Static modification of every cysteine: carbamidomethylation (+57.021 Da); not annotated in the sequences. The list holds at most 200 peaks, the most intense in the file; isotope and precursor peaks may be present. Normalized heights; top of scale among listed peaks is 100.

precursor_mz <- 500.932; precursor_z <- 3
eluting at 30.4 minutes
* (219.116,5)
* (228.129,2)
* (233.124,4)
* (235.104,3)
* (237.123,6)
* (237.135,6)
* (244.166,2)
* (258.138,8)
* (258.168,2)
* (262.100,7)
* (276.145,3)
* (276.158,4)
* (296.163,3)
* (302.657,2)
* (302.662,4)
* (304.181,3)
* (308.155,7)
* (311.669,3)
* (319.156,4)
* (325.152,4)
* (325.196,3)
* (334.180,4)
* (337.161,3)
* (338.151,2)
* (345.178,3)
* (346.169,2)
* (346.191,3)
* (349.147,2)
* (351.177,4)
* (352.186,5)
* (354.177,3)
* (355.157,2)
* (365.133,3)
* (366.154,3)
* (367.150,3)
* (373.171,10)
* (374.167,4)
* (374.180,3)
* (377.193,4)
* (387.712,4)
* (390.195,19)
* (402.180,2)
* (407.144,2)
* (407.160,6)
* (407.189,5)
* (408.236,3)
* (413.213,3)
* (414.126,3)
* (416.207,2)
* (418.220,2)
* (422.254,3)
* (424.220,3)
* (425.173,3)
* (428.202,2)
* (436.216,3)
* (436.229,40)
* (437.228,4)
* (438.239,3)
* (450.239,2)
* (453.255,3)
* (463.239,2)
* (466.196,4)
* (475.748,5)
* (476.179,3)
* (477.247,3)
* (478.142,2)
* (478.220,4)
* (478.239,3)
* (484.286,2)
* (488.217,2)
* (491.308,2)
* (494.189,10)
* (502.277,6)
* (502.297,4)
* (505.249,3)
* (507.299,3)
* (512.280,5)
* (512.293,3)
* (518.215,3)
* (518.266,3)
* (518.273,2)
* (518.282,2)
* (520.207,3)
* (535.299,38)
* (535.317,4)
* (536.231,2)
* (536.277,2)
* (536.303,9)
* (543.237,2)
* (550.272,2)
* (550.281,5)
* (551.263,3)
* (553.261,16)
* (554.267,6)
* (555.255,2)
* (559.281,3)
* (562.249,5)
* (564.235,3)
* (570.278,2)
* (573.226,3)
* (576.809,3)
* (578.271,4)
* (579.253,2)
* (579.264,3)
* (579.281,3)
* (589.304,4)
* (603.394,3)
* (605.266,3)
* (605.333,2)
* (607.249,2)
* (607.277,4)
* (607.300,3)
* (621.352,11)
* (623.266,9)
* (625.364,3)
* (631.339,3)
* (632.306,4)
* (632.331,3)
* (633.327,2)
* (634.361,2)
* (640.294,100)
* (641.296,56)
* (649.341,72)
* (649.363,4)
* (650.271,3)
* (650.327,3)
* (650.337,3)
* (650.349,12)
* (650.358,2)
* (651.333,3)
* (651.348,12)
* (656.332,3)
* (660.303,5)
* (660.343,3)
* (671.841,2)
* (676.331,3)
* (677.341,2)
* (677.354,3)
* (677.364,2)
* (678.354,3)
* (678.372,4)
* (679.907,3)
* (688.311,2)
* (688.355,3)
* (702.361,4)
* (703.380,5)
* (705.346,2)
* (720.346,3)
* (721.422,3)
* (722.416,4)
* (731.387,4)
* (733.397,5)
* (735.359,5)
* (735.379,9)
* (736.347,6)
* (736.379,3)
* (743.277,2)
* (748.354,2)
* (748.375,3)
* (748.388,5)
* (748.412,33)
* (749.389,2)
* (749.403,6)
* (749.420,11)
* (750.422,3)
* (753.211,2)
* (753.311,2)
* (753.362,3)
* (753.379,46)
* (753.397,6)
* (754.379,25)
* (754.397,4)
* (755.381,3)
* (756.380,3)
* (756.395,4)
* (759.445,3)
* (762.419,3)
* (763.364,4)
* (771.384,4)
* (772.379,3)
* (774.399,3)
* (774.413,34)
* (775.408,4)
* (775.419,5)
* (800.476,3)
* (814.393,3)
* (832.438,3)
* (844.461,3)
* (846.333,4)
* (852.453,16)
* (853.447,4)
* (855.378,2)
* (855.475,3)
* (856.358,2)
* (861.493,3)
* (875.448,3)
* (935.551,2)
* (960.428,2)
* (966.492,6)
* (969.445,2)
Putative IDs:
1) VHAQVNVLSYNEK (very strong)
Molecular formula: C66H105N19O21; Explained intensity: 50%; Bond coverage: 9 of 12; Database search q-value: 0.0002; Organism: Candidatus Lokiarchaeum; Order not shown by the fragments: V1-H2, A3-Q4, E12-K13
Annotated peaks: y2 276.158 | y3 390.195 | y4 553.261 | y5 640.294 | y6 753.379 | y6(2+) 377.193 | y7 852.453 | y8 966.492 | b2 237.135 | b4 436.229 | b5 535.299 | b6 649.341 | b7 748.412 | b8 861.493 | y3-NH3 373.171 | y4-NH3 536.231 | y5-NH3 623.266 | y6-H2O 735.359 | y6-NH3 736.347 | b4-H2O 418.220 | b5-NH3 518.266 | b6-H2O 631.339 | b6-NH3 632.306 | b7-NH3 731.387 | b8-NH3 844.461 | a4 408.236 | internal HAQ 337.161 | internal YNE 407.160 | internal AQVN 413.213 | internal SYNE 494.189 | b4+i 437.228 | y4+i 554.267 | y5+i 641.296 | b7+i 749.420 | b7+2i 750.422 | y6+i 754.379 | y6+2i 755.381

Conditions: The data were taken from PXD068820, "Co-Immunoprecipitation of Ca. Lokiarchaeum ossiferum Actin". The sample analysed here came from Candidatus Lokiarchaeum ossiferum. Sample details: material: formaldehyde-crosslinked cell lysate; treatment: IgG beads (control); extract: immunoprecipitation, on-bead digest. Protease for the digest: trypsin. The mass spectrometer used for acquisition was timsTOF HT.